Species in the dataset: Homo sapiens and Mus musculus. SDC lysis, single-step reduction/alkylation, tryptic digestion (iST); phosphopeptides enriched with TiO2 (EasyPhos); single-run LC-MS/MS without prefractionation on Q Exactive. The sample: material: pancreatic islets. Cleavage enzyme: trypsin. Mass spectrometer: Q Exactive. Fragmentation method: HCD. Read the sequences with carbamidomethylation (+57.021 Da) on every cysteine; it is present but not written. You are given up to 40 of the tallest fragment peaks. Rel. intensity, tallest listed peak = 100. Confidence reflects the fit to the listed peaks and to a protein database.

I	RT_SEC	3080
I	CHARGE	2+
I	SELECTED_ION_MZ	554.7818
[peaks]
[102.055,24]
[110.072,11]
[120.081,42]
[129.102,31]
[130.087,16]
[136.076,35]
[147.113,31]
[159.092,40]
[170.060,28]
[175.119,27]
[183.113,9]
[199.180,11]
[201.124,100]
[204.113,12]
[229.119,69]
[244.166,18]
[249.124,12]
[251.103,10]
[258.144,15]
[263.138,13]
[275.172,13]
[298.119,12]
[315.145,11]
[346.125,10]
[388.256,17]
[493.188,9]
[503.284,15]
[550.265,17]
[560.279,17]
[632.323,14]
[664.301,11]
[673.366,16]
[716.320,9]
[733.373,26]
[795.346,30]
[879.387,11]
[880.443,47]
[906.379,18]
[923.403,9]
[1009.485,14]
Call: VEFTEDLQK
Match confidence: 99%
Calculated monoisotopic mass: 1107.5448 Da
Explained intensity: 56%
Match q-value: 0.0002
Measured neutral mass: 1107.549 Da
Residues the ladder does not order: none
Explained peaks: y1 (147.113); y2 (275.172); y3 (388.256); y4 (503.284); y5 (632.323); y6 (733.373); y7 (880.443); y8 (1009.485); b2 (229.119); y1-H2O (129.102); y1-NH3 (130.087); y2-NH3 (258.144); a2 (201.124); internal FT (249.124); internal TED (346.125); Imm-E (102.055); Imm-F (120.081)
Another precursor seems to contribute: EREEATYLLEQQR [z=3] - y1 (175.119); y4 (560.279); y5 (673.366); b6 (716.320); b7 (879.387)